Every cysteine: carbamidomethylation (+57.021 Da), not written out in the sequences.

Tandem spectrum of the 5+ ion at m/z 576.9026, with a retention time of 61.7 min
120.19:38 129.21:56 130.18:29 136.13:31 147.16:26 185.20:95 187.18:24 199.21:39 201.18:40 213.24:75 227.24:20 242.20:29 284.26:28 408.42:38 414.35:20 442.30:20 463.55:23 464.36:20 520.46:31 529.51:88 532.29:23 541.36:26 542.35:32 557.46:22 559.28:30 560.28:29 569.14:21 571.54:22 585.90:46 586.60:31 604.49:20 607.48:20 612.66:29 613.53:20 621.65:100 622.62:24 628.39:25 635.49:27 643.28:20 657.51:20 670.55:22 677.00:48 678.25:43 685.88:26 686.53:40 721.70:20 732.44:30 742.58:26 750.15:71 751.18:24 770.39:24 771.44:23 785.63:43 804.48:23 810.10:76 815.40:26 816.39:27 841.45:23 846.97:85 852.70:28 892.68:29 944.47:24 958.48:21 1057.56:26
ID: VLIQSDELAKDVAGAEALLEHHQEHK
Chance of being right: 99%
Chemical formula: C125H202N36O42 | Intensity explained: 48% | Cleavages seen: 17 of 25 | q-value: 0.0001 | Source protein: Spectrin alpha chain (A0A913XIN2) | Species: Exaiptasia diaphana | Measured neutral mass: 2879.477 Da
Peaks accounted for:
129.21  y1-H2O+
147.16  y1+
185.20  a2+
213.24  b2+
284.26  y2+
408.42  y6++
529.51  y8++
541.36  y4+ or b5+
585.90  y9++
621.65  y10++
628.39  a6+
678.25  y5+
685.88  y11++
721.70  y12++
742.58  y20+++
750.15  y13++
785.63  y14++
810.10  y22+++
815.40  y6+
852.70  y23+++
892.68  y16++
944.47  y7+
1057.56  y8+

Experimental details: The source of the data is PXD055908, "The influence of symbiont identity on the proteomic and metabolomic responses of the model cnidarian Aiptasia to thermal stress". Material from Exaiptasia diaphana was analysed. The sample: material: host tissue fraction (symbionts removed). enzyme=trypsin. Note that the data were acquired on Orbitrap Fusion Lumos with HCD fragmentation. Fragment tolerance: 0.5 m/z.